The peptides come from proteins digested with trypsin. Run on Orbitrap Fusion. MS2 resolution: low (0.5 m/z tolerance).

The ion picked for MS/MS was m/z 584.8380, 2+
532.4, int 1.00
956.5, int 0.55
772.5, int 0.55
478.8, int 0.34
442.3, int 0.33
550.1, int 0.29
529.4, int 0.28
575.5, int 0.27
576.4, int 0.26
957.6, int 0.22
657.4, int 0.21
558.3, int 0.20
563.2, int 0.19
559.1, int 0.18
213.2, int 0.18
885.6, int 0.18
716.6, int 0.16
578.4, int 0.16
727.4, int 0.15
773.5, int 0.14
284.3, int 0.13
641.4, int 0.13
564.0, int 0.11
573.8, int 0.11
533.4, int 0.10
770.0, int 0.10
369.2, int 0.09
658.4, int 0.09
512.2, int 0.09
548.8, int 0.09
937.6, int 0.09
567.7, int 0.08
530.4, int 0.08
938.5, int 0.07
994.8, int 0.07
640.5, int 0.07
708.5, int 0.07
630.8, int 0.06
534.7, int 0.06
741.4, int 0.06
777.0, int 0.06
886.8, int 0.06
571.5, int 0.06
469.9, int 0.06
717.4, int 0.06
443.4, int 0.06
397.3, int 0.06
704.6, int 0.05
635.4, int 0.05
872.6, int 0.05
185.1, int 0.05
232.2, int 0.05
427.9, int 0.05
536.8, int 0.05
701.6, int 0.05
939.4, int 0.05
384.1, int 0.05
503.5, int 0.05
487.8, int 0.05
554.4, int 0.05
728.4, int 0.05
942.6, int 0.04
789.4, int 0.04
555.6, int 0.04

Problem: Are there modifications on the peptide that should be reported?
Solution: None to report.

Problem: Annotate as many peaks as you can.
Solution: y2+ = 232.2 | y4+ = 442.3 | y5+ = 529.4 | y6+ = 657.4 | y7+ = 772.5 | y8+ = 885.6 | y9+ = 956.5 | y9++ = 478.8 | b2+ = 213.2 | b3+ = 284.3 | b4+ = 397.3 | b7+ = 727.4 | b9+ = 937.6 | a2+ = 185.1 | y5+ M+1 = 530.4 | y6+ M+1 = 658.4 | b7+ M+1 = 728.4 | y7+ M+1 = 773.5 | y9+ M+1 = 957.6

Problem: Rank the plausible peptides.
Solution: VIAIDQSPIGR, firm, 99%

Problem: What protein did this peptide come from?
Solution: UvrABC system protein A (uvrA, A0A6N3D3I6), residues 679 to 689.

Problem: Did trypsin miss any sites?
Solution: Count: 0.